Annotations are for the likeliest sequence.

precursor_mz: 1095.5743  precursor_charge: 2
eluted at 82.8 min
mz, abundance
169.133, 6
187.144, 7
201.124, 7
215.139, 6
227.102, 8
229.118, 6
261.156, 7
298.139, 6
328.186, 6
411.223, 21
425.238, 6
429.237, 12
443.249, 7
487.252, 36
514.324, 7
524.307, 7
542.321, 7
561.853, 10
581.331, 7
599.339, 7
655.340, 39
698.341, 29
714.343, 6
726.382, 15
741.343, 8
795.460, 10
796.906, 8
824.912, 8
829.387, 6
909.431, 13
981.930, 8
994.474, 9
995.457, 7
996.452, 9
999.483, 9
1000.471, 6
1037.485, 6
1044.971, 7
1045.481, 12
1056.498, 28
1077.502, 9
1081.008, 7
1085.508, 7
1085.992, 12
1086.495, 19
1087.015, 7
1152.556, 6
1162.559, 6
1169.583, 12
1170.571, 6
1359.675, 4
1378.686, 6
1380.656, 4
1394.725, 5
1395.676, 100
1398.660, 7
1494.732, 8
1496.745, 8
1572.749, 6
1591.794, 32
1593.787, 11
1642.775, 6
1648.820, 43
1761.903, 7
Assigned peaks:
m/z 261.156: y2 +NK
m/z 487.252: y4 +PQ(+0.98)
m/z 655.340: y6 +PA
m/z 726.382: y7 +A
m/z 999.483: y10 +GSE
m/z 1056.498: y11 +G
m/z 1169.583: y12 +I
m/z 1395.676: y14 +PE
m/z 698.341: y14++
m/z 1494.732: y15 +V
m/z 1591.794: y16 +P
m/z 1648.820: y17 +G
m/z 824.912: y17++
m/z 1761.903: y18 +L
m/z 229.118: b2 +LD
m/z 328.186: b3 +V
m/z 429.237: b4 +T
m/z 542.321: b5 +L
m/z 599.339: b6 +G
m/z 795.460: b8 +PV
m/z 1152.556: y12-NH3
m/z 411.223: b4-H2O
m/z 524.307: b5-H2O
m/z 581.331: b6-H2O
m/z 201.124: a2
m/z 514.324: a5
m/z 187.144: int. TL-CO
m/z 215.139: int. TL
m/z 227.102: int. PE
m/z 298.139: int. EAP
Proposed peptides:
#1 LDVTLGPVPEIGGSEAPAPQ(+0.98)NK | medium
#2 LDVTLGPVPEIGGSEAPAPQN(+0.98)K | very low
The peaks do not settle the modification site.
From protein: Probable rRNA-processing protein EBP2 (EBNA1BP2, Q99848)
Protein positions: 70-91
Neutral mass: 2189.134 Da

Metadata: Sample origin: Homo sapiens. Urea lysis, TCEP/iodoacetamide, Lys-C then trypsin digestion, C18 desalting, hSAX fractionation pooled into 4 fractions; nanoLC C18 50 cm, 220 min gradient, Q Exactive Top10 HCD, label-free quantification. Conditions of this sample: strain: NB4; material: cells; medium: RPMI-1640; method: label-free nanoLC-MS/MS, Q Exactive, Top10 HCD. Enzyme: trypsin. Fragmentation type: HCD.